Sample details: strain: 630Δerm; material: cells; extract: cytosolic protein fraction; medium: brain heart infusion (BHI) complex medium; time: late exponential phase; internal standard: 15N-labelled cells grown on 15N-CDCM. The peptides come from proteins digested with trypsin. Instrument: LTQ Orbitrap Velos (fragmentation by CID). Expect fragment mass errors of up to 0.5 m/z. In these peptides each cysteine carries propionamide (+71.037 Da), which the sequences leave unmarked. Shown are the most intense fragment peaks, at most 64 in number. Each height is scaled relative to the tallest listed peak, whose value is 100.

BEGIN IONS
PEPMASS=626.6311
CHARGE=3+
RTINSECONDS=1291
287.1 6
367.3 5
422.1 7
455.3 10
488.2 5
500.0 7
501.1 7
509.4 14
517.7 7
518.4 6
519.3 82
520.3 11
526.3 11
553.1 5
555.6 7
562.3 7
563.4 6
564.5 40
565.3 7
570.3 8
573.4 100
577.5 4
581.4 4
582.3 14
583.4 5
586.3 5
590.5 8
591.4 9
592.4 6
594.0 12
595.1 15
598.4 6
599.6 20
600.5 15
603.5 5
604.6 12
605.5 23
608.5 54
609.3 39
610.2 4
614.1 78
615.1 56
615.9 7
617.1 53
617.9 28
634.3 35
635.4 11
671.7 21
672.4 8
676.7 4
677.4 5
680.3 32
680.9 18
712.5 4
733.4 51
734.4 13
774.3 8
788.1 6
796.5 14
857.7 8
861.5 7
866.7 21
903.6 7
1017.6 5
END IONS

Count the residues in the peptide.
Number of residues: 17.

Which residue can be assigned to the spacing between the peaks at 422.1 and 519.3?
The spacing comes out at 97.2. That corresponds to proline (P), residue mass 97.1.

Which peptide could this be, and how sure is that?
KGTPAATM[Oxidation]ENQVDPQM[Oxidation]K - 99%

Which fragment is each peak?
287.1 → b3
422.1 → y3
455.3 → b5
488.2 → y8 2+
509.4 → b10 2+ or b6-NH3
519.3 → y4
520.3 → y4 isotope
526.3 → b6
553.1 → y9 2+
564.5 → b11-H2O 2+
573.4 → b11 2+
614.1 → b12-H2O 2+
634.3 → y5
635.4 → y5 isotope
676.7 → y11 2+
680.3 → b13 2+
712.5 → y12 2+
733.4 → y6
734.4 → y6 isotope
774.3 → b8
796.5 → y14 2+
857.7 → b16-H2O 2+
861.5 → y7
866.7 → b16 2+ or y16-H2O 2+
903.6 → b9
1017.6 → b10

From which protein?
Threonylcarbamoyladenosine tRNA methylthiotransferase MtaB (CD630_24480, Q182D3), residues 336 to 352.

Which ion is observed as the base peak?
At m/z 573.4 the ion is b11 2+, which denotes the first 11 residues (KGTPAATMENQ), charge 2+.

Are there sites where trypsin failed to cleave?
1 skipped, after K1.

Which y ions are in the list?
y3, y4, y5, y6, y7, y8, y9, y11, y12 and y14.